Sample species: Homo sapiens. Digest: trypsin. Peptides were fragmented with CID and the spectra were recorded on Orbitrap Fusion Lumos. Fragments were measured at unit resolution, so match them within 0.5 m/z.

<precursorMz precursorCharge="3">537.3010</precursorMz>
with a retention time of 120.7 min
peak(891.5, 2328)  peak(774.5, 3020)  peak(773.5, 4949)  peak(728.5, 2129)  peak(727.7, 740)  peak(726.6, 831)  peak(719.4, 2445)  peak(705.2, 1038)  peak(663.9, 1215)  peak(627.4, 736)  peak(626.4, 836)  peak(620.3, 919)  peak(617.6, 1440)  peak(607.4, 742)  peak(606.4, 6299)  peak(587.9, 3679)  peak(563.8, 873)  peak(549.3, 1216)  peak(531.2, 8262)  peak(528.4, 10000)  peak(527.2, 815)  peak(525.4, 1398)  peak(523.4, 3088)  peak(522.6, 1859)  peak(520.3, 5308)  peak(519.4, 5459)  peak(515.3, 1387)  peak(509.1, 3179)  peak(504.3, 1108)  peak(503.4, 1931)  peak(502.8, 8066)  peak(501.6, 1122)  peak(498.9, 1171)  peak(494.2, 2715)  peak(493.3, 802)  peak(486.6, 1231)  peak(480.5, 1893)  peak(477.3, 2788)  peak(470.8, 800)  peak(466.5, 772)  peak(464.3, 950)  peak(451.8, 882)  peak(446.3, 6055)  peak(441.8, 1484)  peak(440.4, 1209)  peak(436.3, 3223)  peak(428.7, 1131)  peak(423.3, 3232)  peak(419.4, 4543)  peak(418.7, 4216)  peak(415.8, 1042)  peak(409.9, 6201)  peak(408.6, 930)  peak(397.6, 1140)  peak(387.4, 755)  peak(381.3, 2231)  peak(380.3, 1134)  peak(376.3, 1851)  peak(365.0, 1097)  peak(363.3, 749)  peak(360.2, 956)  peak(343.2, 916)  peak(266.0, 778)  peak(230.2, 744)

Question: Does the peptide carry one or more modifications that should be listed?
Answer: Yes, namely a TMT 6/10/11-plex tag on the N-terminus.

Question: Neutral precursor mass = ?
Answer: M = (m/z − 1.00728) × 3 = 1608.881 Da.

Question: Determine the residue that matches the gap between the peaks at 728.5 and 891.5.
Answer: A gap of 163.0 fits tyrosine (Y), residue mass 163.1.

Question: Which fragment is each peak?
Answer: y_3 436.3; y_4 549.3; y_5 606.4; y_6 719.4; y_6++ 360.2; y_7++ 441.8; b_4 728.5; b_5 891.5; b_5++ 446.3; b_6++ 502.8; b_8++ 587.9; y_5 isotope 607.4

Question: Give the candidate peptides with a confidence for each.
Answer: (+229.16)-QEQLYLGLFNR
Estimated confidence: 0.99

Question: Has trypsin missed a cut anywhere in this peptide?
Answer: There are none.